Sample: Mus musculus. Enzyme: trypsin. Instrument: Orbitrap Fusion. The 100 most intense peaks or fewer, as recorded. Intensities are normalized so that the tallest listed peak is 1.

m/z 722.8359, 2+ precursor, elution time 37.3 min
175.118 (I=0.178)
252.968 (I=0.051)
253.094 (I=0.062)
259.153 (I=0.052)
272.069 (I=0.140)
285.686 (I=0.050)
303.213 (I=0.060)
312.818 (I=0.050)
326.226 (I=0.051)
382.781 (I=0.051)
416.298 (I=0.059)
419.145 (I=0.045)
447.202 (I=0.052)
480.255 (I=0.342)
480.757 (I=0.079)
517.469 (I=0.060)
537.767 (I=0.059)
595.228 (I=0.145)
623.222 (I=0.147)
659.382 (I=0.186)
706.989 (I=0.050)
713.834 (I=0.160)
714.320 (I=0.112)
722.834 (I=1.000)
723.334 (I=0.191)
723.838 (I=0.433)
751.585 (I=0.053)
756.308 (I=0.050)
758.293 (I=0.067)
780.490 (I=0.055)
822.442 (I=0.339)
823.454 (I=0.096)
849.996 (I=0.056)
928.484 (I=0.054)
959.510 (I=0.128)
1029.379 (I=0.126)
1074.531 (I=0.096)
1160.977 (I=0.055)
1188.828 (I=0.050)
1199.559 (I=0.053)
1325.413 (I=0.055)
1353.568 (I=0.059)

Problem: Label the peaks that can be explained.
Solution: [(175.118, "y1"), (253.094, "int. DH"), (272.069, "b2"), (303.213, "y2"), (416.298, "y3"), (480.255, "y7++"), (480.757, "y7++ M+1"), (537.767, "y8++"), (595.228, "a5"), (623.222, "b5"), (659.382, "y5"), (713.834, "parent-H2O++"), (714.320, "parent-NH3++"), (722.834, "parent++"), (723.334, "parent++ M+1"), (822.442, "y6"), (959.510, "y7"), (1029.379, "b8"), (1074.531, "y8")]

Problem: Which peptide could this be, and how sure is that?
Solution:
  [Gln->pyro-Glu]-QC[Carbamidomethyl]VDHYNEIKR | 0.99

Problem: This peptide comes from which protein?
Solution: NADH dehydrogenase [ubiquinone] 1 alpha subcomplex subunit 10, mitochondrial (Ndufa10, Q99LC3), residues 182 to 192.

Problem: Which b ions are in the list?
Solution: b2, b5 and b8.

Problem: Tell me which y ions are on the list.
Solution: y1, y2, y3, y5, y6, y7 and y8.

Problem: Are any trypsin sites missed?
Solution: The missed-cleavage count is 1, with no cut after K10.